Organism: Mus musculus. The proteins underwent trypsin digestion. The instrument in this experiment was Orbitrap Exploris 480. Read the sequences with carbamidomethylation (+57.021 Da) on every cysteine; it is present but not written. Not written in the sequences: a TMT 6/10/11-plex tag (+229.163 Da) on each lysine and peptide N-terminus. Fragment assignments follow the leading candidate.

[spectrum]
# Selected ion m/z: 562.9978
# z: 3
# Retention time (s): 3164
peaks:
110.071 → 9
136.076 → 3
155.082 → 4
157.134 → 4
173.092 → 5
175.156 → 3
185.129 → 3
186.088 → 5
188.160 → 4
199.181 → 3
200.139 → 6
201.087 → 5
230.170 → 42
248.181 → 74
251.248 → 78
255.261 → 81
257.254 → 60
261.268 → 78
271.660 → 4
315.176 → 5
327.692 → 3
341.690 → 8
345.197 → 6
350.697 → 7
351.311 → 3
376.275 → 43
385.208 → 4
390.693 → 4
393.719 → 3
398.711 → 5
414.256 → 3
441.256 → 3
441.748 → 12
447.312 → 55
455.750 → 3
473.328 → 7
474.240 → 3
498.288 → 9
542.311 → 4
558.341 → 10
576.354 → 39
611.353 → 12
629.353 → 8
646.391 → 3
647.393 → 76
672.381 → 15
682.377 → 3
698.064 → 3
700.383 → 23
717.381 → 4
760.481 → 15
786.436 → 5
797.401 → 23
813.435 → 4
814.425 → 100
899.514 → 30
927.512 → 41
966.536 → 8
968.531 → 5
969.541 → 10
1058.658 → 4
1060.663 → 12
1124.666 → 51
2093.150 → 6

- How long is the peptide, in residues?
  Length: 12 residues.

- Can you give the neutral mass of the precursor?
  Mass (neutral) 1685.972 Da, computed as (m/z − 1.00728) × 3.

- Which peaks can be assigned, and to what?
  376.275 -> y1 | 447.312 -> y2 | 576.354 -> y3 | 647.393 -> y4 | 760.481 -> y5 | 414.256 -> b2 | 542.311 -> b3 | 629.353 -> b4 | 700.383 -> b5 | 814.425 -> b6 | 927.512 -> b7 | 558.341 -> y3-H2O | 672.381 -> y11-NH3++ | 682.377 -> b5-H2O | 797.401 -> b6-NH3 | 786.436 -> a6 | 899.514 -> a7 | 385.208 -> internal-LAEA | 230.170 -> intact tag

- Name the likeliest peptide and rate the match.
    PSQSANLLAEAK | near certain, 99%

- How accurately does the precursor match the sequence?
  Since the calculated m/z is 562.9979, the error works out to -0.1 ppm.